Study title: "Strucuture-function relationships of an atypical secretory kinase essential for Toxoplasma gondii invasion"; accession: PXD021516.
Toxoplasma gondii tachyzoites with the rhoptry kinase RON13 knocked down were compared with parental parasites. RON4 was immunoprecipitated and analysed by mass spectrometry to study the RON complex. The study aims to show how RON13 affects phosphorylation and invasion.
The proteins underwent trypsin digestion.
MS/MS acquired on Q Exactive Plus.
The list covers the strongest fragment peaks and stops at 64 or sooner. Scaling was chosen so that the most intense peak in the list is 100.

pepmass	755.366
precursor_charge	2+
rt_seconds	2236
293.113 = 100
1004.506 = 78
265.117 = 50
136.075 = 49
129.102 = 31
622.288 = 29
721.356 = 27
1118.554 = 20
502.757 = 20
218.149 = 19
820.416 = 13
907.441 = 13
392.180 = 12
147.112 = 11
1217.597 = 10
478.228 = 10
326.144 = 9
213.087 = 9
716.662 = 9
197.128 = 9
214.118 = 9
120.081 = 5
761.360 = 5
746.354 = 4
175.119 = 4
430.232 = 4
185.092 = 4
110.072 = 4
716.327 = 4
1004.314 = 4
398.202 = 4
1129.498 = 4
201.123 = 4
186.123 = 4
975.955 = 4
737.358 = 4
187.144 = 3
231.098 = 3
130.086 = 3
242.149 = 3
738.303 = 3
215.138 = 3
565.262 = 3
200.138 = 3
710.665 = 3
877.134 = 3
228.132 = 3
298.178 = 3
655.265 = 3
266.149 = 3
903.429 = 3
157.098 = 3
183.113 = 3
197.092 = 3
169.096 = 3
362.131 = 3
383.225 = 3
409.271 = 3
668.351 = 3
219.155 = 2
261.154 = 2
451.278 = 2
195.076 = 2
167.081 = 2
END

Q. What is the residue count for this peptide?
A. 14 amino acid residues.

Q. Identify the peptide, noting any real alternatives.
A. YEVNPSVVGSMEAK (0.99)

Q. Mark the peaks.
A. 129.102: y1-H2O, 130.086: y1-NH3, 136.075: imm(Y), 147.112: y1, 157.098: internal VG, 167.081: internal PS-H2O, 185.092: internal PS, 186.123: internal VN-CO, 200.138: y2-H2O, 201.123: y2-NH3, 214.118: internal VN, 218.149: y2, 219.155: y2+i, 265.117: a2, 293.113: b2, 383.225: internal PSVV, 392.180: b3, 398.202: internal VNPS, 478.228: y4, 502.757: y10(2+), 565.262: y5, 622.288: y6, 721.356: y7, 746.354: p-H2O(2+), 820.416: y8, 907.441: y9, 1004.506: y10, 1118.554: y11, 1217.597: y12

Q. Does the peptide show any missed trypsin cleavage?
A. It has none.

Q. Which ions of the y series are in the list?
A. y1, y2, y4, y5, y6, y7, y8, y9, y10, y11 and y12.